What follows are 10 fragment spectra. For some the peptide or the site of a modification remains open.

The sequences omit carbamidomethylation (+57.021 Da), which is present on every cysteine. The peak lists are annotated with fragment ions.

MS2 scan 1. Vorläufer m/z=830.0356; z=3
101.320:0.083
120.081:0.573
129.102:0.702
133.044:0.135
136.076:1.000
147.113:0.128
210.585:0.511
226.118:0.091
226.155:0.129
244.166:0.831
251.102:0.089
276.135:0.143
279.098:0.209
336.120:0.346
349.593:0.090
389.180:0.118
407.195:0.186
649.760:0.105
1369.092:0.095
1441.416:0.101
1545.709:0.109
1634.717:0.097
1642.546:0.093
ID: no reliable match

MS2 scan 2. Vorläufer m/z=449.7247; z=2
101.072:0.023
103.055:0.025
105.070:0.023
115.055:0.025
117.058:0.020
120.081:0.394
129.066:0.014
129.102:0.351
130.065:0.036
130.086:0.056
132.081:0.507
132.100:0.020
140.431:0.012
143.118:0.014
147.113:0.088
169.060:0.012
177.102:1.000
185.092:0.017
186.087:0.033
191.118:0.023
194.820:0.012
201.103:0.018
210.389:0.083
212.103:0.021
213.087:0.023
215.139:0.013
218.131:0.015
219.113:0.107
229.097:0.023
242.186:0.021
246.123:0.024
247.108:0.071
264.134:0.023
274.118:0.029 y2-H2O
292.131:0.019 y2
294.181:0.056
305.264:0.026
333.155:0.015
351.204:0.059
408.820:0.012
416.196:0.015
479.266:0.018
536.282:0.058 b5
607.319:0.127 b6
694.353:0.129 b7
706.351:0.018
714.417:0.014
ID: HLGLDASW, outside chance

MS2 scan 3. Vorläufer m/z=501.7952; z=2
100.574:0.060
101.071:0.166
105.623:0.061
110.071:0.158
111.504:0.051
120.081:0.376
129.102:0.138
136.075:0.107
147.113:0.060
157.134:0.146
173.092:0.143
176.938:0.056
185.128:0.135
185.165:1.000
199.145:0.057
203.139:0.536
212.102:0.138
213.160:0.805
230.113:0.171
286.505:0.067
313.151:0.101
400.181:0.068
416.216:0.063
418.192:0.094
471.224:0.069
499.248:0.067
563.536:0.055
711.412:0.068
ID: none found

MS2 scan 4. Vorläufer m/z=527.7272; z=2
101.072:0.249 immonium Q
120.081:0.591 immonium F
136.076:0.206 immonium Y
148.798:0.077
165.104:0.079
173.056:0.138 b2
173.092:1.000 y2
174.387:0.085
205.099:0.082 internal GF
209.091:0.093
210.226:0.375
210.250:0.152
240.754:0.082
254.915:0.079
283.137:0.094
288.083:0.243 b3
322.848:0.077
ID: DGDVYGFQPG, uncertain

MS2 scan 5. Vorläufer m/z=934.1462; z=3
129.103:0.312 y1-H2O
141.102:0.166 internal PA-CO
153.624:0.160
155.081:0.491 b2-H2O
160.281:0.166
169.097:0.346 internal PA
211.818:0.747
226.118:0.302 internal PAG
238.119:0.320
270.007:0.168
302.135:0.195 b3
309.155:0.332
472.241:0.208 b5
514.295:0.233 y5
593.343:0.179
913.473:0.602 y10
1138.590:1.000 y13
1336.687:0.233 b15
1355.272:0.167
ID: ATEVASGQKPPAGAAPASAPGAPGASSPAQAK, uncertain

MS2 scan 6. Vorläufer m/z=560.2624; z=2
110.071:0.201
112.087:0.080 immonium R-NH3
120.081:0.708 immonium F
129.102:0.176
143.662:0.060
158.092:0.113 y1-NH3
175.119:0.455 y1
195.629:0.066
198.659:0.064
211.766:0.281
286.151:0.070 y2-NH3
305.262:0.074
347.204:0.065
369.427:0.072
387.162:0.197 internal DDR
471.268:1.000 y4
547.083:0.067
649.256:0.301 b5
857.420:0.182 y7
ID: FDDRDPAQR, favoured

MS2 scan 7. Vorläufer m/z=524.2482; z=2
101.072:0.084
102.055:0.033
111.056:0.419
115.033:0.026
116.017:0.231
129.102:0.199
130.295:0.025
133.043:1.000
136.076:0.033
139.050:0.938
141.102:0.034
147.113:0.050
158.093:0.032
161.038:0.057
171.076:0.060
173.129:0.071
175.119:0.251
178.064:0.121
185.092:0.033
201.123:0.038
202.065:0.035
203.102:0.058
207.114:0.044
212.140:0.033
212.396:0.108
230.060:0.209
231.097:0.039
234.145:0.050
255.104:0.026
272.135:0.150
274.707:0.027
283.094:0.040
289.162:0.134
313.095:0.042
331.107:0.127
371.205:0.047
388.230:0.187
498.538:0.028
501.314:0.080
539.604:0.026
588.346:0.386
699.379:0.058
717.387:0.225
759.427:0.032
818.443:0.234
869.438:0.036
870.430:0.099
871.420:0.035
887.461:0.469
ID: unknown

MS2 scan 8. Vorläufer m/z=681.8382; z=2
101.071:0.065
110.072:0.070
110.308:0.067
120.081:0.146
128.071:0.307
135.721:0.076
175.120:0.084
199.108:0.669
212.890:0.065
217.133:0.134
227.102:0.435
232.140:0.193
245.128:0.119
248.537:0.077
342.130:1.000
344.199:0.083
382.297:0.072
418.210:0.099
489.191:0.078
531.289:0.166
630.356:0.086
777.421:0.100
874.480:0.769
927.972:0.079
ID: not identified

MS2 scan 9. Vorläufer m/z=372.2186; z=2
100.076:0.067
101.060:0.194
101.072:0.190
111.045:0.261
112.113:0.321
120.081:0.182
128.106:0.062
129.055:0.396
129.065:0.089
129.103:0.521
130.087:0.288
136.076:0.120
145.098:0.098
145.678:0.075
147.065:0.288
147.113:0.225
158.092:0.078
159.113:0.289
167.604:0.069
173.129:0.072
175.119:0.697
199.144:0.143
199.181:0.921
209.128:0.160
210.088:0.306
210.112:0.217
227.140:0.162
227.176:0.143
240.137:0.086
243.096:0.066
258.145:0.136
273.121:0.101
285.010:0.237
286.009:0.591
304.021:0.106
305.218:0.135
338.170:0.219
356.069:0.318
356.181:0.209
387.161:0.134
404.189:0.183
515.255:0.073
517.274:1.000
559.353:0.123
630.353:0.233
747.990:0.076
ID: no reliable match

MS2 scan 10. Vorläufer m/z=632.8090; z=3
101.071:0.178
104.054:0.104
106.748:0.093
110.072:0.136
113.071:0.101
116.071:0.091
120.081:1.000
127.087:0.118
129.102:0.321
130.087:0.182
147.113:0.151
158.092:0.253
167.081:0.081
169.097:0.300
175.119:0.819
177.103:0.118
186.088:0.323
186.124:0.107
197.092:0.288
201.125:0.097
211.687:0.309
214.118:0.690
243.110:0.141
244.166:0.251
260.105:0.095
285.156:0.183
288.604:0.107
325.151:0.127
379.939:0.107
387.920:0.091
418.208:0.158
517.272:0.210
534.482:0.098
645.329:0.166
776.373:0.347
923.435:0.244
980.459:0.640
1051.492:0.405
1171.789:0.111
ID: none found

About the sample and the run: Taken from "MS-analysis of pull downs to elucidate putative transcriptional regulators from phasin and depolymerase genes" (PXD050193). The sample was obtained from Cupriavidus necator H16. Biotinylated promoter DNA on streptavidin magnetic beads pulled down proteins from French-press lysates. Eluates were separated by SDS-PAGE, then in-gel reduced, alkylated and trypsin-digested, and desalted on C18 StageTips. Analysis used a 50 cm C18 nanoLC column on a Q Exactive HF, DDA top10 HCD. The protease used was trypsin. Tandem mass spectra were obtained on Q Exactive HF. Multiply charged fragments may be listed at their singly charged m/z, since the data were charge-deconvoluted.